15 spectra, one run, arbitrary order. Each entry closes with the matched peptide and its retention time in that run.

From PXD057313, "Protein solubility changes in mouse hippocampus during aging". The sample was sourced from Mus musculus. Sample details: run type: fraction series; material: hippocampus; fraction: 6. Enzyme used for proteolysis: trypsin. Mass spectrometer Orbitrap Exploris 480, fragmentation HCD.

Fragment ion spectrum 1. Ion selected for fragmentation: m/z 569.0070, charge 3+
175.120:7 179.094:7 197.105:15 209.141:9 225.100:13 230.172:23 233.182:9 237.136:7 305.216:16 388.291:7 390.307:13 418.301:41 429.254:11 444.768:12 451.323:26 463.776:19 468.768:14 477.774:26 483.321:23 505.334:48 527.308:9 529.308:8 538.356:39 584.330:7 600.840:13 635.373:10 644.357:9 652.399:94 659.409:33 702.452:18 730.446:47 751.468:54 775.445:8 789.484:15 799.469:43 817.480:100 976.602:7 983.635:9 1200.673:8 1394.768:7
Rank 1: [+304.2071]-ISPGASHVNSK[+304.2071]
Probability: 99%
Peak assignments: 197.11 = int(SH-28) | 209.14 = int(HV-28) | 225.10 = int(SH) | 237.14 = int(HV) | 305.22 = cleaved tag | 390.31 = a1 | 418.30 = b1 | 444.77 = y5(2+) | 451.32 = y1 | 468.77 = b7-18(2+) | 477.77 = b7(2+) | 505.33 = b2 | 527.31 = b8(2+) | 538.36 = y2 | 584.33 = b9(2+) | 600.84 = y9(2+) | 635.37 = y3-17 | 644.36 = y10(2+) | 652.40 = y3 | 659.41 = b4 | 702.45 = a5 | 730.45 = b5 | 751.47 = y4 | 789.48 = a6 | 799.47 = b6-18 | 817.48 = b6 | 1200.67 = y9
Retention time: 45.8 min

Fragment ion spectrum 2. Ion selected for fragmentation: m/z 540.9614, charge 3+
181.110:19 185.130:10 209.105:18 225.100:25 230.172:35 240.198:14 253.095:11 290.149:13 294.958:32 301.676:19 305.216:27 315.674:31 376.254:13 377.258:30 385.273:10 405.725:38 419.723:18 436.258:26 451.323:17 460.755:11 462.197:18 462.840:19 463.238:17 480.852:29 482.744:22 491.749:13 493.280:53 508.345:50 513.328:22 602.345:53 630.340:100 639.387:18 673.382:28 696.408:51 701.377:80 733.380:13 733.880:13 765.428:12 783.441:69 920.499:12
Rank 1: [+304.2071]-MGHAHSGMGK[+304.2071]
Probability: 99%
Peak assignments: 181.11 = int(HA-28) | 209.11 = int(HA) | 225.10 = int(HS) | 305.22 = cleaved tag | 315.67 = b3(2+) | 419.72 = b5(2+) | 436.26 = b1 | 451.32 = y1 | 460.76 = y6(2+) | 463.24 = b6(2+) | 482.74 = b7-18(2+) | 491.75 = b7(2+) | 493.28 = b2 | 508.35 = y2 | 602.35 = a3 | 630.34 = b3 | 639.39 = y3 | 673.38 = a4 | 696.41 = y4 | 701.38 = b4 | 765.43 = y5-18 | 783.44 = y5 | 920.50 = y6
Retention time: 20.8 min

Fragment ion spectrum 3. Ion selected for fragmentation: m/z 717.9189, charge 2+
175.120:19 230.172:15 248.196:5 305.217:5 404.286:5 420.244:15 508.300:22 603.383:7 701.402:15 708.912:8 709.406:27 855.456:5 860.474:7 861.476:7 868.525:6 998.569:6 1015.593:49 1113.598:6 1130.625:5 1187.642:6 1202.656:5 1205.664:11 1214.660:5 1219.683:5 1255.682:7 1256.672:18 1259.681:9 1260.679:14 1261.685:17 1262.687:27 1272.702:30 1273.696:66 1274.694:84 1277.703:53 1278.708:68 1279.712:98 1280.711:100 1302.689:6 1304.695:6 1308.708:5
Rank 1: [+304.2071]-DFSSSK[+304.2071]R
Probability: 95%
Peak assignments: 175.12 = y1 | 305.22 = cleaved tag | 420.24 = b1 | 508.30 = y6(2+) | 708.91 = precursor-18(2+) | 709.41 = precursor-17(2+) | 868.53 = y5 | 998.57 = y6-17 | 1015.59 = y6
Retention time: 32.8 min

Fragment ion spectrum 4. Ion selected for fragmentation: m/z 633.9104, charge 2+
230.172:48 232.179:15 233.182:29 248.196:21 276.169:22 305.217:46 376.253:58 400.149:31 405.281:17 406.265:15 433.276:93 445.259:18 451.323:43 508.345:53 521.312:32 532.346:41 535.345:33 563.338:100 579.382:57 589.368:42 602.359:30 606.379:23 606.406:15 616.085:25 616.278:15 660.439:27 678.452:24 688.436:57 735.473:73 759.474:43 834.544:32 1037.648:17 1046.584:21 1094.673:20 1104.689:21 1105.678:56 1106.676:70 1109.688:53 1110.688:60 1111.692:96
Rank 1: [+304.2071]-QVGVAGK[+304.2071]
Probability: 99%
Peak assignments: 305.22 = cleaved tag | 405.28 = a1 | 433.28 = b1 | 451.32 = y1 | 508.35 = y2 | 532.35 = b2 | 579.38 = y3 | 589.37 = b3 | 660.44 = y4-18 | 678.45 = y4 | 688.44 = b4 | 735.47 = y5 | 759.47 = b5 | 834.54 = y6
Retention time: 58.0 min

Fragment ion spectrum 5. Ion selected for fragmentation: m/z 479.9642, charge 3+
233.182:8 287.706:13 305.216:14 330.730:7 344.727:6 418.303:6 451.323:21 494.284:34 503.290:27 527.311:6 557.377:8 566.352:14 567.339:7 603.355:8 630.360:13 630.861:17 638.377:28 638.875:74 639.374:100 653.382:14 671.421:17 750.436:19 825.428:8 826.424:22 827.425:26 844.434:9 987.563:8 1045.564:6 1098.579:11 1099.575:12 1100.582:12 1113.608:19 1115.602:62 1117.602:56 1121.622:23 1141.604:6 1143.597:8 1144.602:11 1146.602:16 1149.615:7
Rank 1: [+304.2071]-LRNPSDK[+304.2071]
Probability: 99%
Peak assignments: 287.71 = b2(2+) | 305.22 = cleaved tag | 344.73 = b3(2+) | 418.30 = b1 | 451.32 = y1 | 494.28 = b6(2+) | 557.38 = b2-17 | 566.35 = y2 | 653.38 = y3 | 671.42 = b3-17 | 750.44 = y4 | 987.56 = b6
Retention time: 37.6 min

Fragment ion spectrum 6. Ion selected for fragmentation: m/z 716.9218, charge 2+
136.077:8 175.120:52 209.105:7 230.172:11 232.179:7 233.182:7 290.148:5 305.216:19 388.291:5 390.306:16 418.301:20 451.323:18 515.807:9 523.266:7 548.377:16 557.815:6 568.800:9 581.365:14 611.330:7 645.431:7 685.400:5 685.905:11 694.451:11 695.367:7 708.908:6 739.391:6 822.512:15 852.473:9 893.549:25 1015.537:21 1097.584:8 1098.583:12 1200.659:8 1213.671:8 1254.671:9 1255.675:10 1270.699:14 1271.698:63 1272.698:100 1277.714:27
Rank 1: [+304.2071]-IYIQAHIDR
Probability: 99%
Peak assignments: 136.08 = imm(Y) | 175.12 = y1 | 290.15 = y2 | 305.22 = cleaved tag | 390.31 = a1 | 418.30 = b1 | 515.81 = b6(2+) | 523.27 = y4-17 | 581.37 = b2 | 611.33 = y5 | 694.45 = b3 | 739.39 = y6 | 822.51 = b4 | 852.47 = y7 | 893.55 = b5 | 1015.54 = y8
Retention time: 84.3 min

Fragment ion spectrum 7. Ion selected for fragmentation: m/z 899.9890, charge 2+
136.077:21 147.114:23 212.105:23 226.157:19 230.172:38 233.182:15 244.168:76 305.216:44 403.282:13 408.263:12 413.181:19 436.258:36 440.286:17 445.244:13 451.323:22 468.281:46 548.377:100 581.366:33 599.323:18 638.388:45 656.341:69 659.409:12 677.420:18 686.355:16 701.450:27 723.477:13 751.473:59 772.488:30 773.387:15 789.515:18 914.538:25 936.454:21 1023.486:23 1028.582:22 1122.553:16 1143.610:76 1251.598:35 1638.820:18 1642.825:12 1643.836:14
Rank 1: [+304.2071]-MYSSYSVEPK[+304.2071]
Probability: 99%
Peak assignments: 136.08 = imm(Y) | 305.22 = cleaved tag | 408.26 = a1 | 436.26 = b1 | 451.32 = y1 | 548.38 = y2 | 599.32 = b2 | 659.41 = y3-18 | 677.42 = y3 | 686.36 = b3 | 773.39 = b4 | 936.45 = b5 | 1023.49 = b6 | 1122.55 = b7 | 1251.60 = b8
Retention time: 89.1 min

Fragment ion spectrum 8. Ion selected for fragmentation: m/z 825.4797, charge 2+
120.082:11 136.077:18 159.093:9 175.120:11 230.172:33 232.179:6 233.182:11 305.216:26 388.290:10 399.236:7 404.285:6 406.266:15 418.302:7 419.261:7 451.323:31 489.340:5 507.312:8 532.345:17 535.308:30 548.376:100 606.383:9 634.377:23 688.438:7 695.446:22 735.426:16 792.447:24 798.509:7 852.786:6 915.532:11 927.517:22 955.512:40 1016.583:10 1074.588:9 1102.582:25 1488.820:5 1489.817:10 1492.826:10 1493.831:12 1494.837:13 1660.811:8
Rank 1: [+304.2071]-TEVTGYFPK[+304.2071]
Probability: 99%
Peak assignments: 120.08 = imm(F) | 136.08 = imm(Y) | 305.22 = cleaved tag | 406.27 = b1 | 451.32 = y1 | 507.31 = a2 | 535.31 = b2 | 548.38 = y2 | 606.38 = a3 | 634.38 = b3 | 695.45 = y3 | 735.43 = b4 | 792.45 = b5 | 915.53 = y5 | 927.52 = a6 | 955.51 = b6 | 1016.58 = y6 | 1074.59 = a7 | 1102.58 = b7
Retention time: 90.3 min

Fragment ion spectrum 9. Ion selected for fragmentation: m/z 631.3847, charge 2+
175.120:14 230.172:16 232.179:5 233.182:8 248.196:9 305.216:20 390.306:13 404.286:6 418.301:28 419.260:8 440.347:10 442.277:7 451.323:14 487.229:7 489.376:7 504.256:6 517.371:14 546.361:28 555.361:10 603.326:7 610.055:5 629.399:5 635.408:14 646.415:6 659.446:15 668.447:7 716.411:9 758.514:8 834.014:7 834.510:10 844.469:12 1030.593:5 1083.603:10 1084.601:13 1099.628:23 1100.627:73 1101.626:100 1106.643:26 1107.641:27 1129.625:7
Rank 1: [+304.2071]-LQIVNNTR
Probability: 99%
Peak assignments: 175.12 = y1 | 305.22 = cleaved tag | 390.31 = a1 | 418.30 = b1 | 487.23 = y4-17 | 504.26 = y4 | 546.36 = b2 | 603.33 = y5 | 659.45 = b3 | 716.41 = y6 | 758.51 = b4 | 844.47 = y7
Retention time: 73.1 min

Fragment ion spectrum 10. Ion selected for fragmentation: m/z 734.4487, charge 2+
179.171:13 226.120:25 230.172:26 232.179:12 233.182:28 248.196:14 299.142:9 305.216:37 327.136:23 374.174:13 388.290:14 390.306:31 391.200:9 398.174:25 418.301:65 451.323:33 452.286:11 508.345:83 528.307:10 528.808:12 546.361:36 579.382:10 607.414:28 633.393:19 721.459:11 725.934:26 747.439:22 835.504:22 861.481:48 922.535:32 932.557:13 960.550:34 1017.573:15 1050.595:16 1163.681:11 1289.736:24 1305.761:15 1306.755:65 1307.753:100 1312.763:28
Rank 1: [+304.2071]-LQSNNVGK[+304.2071]
Probability: 99%
Peak assignments: 305.22 = cleaved tag | 390.31 = a1 | 418.30 = b1 | 451.32 = y1 | 508.35 = y2 | 546.36 = b2 | 607.41 = y3 | 633.39 = b3 | 721.46 = y4 | 725.93 = precursor-17(2+) | 747.44 = b4 | 835.50 = y5 | 861.48 = b5 | 922.54 = y6 | 932.56 = a6 | 960.55 = b6 | 1017.57 = b7 | 1050.60 = y7
Retention time: 60.3 min

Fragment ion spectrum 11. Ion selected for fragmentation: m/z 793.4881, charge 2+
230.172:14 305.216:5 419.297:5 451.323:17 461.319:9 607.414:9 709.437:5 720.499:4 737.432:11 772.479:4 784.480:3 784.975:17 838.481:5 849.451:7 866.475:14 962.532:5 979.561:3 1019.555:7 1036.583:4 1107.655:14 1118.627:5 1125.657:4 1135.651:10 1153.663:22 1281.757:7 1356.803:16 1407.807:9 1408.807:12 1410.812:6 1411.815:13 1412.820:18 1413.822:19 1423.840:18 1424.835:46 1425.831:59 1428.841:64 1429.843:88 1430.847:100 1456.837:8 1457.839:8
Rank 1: [+304.2071]-RFEELGVK[+304.2071]
Probability: 99%
Peak assignments: 305.22 = cleaved tag | 451.32 = y1 | 461.32 = b1 | 607.41 = y3 | 709.44 = a3 | 720.50 = y4 | 737.43 = b3 | 784.48 = precursor-18(2+) | 784.98 = precursor-17(2+) | 838.48 = a4 | 849.45 = b4-17 | 866.48 = b4 | 962.53 = b5-17 | 979.56 = b5 | 1019.56 = b6-17 | 1036.58 = b6 | 1107.66 = a7 | 1118.63 = b7-17 | 1125.66 = y7 | 1135.65 = b7
Retention time: 86.9 min

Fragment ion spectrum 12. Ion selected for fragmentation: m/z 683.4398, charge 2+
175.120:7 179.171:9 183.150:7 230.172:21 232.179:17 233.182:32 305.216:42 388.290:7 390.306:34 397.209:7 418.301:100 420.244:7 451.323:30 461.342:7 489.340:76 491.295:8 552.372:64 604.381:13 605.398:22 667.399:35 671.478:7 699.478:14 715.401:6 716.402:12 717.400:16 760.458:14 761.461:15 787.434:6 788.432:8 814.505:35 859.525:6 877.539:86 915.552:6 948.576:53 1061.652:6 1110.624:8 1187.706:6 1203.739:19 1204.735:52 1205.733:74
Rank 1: [+304.2071]-IAPIDTK[+304.2071]
Probability: 98%
Peak assignments: 305.22 = cleaved tag | 390.31 = a1 | 397.21 = int(APID) | 418.30 = b1 | 451.32 = y1 | 461.34 = a2 | 489.34 = b2 | 552.37 = y2 | 667.40 = y3 | 671.48 = a4 | 699.48 = b4 | 814.51 = b5 | 859.53 = y5-18 | 877.54 = y5 | 915.55 = b6 | 948.58 = y6
Retention time: 88.4 min

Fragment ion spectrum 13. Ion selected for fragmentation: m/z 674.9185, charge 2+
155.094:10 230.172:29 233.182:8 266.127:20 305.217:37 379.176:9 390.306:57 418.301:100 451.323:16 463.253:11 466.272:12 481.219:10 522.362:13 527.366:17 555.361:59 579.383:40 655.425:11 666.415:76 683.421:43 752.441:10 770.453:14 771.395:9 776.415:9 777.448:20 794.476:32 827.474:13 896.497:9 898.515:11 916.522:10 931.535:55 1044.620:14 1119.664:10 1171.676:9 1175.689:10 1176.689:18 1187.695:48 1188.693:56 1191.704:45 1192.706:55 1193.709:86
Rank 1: [+304.2071]-IHQSGAK[+304.2071]
Probability: 99%
Peak assignments: 266.13 = int(HQ) | 305.22 = cleaved tag | 390.31 = a1 | 418.30 = b1 | 451.32 = y1 | 466.27 = y6(2+) | 522.36 = y2 | 527.37 = a2 | 555.36 = b2 | 579.38 = y3 | 655.43 = a3 | 666.42 = y4 | 683.42 = b3 | 752.44 = b4-18 | 770.45 = b4 | 777.45 = y5-17 | 794.48 = y5 | 827.47 = b5 | 898.52 = b6 | 931.54 = y6
Retention time: 19.9 min

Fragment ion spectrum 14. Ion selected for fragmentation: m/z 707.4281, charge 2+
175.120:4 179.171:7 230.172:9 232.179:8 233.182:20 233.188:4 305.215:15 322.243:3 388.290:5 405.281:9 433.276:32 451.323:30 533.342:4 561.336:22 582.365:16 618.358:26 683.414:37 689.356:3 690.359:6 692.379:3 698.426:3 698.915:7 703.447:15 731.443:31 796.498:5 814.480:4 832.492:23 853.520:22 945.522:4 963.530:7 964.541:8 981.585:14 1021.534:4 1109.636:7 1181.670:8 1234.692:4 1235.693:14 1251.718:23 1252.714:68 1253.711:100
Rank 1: [+304.2071]-QQGITMK[+304.2071]
Probability: 99%
Peak assignments: 305.22 = cleaved tag | 405.28 = a1 | 433.28 = b1 | 451.32 = y1 | 533.34 = a2 | 561.34 = b2 | 582.37 = y2 | 618.36 = b3 | 683.41 = y3 | 698.43 = precursor-18(2+) | 698.92 = precursor-17(2+) | 703.45 = a4 | 731.44 = b4 | 796.50 = y4 | 814.48 = b5-18 | 832.49 = b5 | 853.52 = y5 | 945.52 = b6-18 | 963.53 = b6 | 964.54 = b6 M+1 | 981.59 = y6
Retention time: 68.9 min

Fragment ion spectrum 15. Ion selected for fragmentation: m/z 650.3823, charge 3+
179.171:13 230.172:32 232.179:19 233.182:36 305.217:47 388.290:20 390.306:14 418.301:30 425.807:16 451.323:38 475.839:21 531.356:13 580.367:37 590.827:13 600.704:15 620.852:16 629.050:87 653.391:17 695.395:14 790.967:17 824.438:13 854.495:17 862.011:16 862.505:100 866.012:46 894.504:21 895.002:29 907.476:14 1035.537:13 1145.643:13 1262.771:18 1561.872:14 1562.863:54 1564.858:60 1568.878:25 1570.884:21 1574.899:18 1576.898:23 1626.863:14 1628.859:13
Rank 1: [+304.2071]-LK[+304.2071]QM[+15.9949]EDEK[+304.2071]
Probability: 99%
Peak assignments: 305.22 = cleaved tag | 390.31 = a1 | 418.30 = b1 | 425.81 = b2(2+) | 451.32 = y1 | 580.37 = y2 | 629.05 = precursor-64(3+) | 695.40 = y3 | 824.44 = y4 | 907.48 = y5-64 | 1035.54 = y6-64
Retention time: 59.6 min